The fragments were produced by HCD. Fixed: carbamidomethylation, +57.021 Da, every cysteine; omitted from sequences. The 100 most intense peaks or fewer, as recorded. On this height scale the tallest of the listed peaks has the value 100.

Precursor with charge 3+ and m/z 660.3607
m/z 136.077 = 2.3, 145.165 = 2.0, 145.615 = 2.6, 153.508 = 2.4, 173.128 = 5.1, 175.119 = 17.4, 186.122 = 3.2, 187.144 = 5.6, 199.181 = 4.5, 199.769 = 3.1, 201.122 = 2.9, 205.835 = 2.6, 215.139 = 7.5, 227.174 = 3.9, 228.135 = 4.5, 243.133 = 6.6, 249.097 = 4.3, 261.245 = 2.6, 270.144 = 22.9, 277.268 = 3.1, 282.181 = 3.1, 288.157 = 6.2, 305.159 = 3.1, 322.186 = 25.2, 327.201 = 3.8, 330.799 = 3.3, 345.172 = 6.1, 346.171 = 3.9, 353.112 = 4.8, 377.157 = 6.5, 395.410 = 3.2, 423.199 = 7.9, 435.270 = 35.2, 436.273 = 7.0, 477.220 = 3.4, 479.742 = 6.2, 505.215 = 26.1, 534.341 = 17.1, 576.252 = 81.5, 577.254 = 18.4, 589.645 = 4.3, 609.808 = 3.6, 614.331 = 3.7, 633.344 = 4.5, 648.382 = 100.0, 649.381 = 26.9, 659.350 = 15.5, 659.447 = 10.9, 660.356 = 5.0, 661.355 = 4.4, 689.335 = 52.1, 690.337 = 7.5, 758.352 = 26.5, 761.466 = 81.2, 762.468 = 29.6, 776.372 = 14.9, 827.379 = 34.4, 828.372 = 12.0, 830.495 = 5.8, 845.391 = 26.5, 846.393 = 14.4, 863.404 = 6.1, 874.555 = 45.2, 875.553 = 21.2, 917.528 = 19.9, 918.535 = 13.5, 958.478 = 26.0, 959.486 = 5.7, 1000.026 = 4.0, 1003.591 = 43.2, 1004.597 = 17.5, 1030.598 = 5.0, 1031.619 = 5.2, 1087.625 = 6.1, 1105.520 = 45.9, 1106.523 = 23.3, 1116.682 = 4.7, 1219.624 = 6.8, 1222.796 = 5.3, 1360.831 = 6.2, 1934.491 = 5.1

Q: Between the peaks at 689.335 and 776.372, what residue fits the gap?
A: Subtraction gives 87.037, which matches the residue mass of serine (S) (87.032).

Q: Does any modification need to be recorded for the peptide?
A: Yes. To be listed: cyclisation to pyroglutamate on the N-terminus.

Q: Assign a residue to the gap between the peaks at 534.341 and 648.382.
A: The spacing comes out at 114.041. That corresponds to asparagine (N), residue mass 114.043.

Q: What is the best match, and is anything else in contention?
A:
  (-17.03)-QHQQALSSLELLNVLFR, probability 99%

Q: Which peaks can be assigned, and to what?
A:
173.128 → int. LS-CO
175.119 → y1
199.181 → int. LL-CO
201.122 → int. LS
215.139 → int. LE-CO
227.174 → int. LL
228.135 → int. LN
243.133 → int. LE
249.097 → b2
270.144 → int. LSS-H2O
288.157 → int. LSS
305.159 → y2-NH3
322.186 → y2
327.201 → int. LNV
345.172 → b6++
377.157 → b3
423.199 → b8-H2O++
435.270 → y3
436.273 → y3 isotope
477.220 → a4
479.742 → b9-H2O++
505.215 → b4
534.341 → y4
576.252 → b5
577.254 → b5 isotope
609.808 → b11++
648.382 → y5
649.381 → y5 isotope
689.335 → b6
690.337 → b6 isotope
758.352 → b7-H2O
761.466 → y6
762.468 → y6 isotope
776.372 → b7
845.391 → b8-H2O
846.393 → b8-H2O isotope
863.404 → b8
874.555 → y7
875.553 → y7 isotope
958.478 → b9-H2O
959.486 → b9-H2O isotope
1003.591 → y8
1004.597 → y8 isotope
1105.520 → b10
1106.523 → b10 isotope
1116.682 → y9

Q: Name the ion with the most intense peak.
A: The peak at m/z 648.382 comes from y5, that is, the last 5 residues (NVLFR), charge 1+.

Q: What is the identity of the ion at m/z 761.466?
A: The peak at m/z 761.466 is y6: the last 6 residues (LNVLFR), charge 1+.

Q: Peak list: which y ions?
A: y1, y2, y3, y4, y5, y6, y7, y8 and y9.